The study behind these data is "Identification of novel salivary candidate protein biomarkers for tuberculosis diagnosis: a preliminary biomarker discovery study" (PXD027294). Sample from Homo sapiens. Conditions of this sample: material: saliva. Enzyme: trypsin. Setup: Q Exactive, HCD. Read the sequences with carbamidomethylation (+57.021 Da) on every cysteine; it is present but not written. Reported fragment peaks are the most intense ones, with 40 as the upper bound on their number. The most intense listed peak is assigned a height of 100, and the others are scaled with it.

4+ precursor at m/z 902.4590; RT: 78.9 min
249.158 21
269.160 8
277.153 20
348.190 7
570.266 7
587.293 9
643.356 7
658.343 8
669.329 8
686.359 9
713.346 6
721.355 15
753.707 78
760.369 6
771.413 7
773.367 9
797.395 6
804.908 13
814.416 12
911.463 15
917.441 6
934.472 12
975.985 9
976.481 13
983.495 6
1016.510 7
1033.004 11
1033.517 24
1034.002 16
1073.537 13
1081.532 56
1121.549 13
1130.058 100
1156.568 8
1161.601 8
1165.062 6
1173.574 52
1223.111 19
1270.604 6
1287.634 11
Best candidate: none found
Neutral mass: 3605.807 Da